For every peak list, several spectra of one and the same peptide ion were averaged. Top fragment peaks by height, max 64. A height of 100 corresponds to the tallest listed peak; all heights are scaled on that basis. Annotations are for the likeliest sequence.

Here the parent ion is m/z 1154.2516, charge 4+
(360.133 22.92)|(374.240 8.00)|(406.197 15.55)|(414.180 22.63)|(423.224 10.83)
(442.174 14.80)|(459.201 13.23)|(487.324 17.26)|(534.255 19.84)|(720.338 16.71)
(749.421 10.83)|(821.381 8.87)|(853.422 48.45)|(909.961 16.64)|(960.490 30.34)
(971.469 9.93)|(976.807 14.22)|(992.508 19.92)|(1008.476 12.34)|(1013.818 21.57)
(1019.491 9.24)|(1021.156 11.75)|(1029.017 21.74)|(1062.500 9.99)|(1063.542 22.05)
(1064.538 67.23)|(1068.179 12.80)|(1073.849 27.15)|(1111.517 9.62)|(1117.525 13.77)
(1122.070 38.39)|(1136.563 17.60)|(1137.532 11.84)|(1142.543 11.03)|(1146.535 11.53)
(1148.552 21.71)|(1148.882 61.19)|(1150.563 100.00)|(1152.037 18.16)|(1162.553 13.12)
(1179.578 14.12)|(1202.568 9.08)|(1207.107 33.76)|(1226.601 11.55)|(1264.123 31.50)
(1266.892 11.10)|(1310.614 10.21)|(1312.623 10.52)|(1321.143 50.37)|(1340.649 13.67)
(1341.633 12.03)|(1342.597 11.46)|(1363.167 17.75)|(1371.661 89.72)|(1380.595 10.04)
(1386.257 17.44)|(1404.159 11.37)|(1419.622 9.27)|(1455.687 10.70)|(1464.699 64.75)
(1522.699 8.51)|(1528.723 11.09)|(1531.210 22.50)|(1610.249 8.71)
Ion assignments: 374.24 = y3 +NIK, 487.32 = y4 +L, 749.42 = y6 +FD, 992.51 = y8 +NE, 1063.54 = y9 +A, 1226.60 = y10 +Y, 1340.65 = y11 +N, 1202.57 = y20++, 1310.61 = y22++ +TD, 1531.21 = y26++, 1021.16 = y26+++, 360.13 = b4, 459.20 = b5 +V, 1522.70 = y26-NH3++, 442.17 = b5-NH3, 1341.63 = y11 isotope
Putative peptide: GGNMVDQDWM[Oxidation]DSSNPGTWTDESRHPDTQLNYANEFDLNIK
ID confidence: good
PTMs: oxidation on M10
Chemical formula: C195H285N55O72S2
Theoretical neutral mass: 4612.9772 Da
Matched intensity: 17%
Protein: Protease 7 (ompT, P09169)
Species: Escherichia coli

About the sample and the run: Organism: Escherichia coli. Note that fragmentation was by HCD.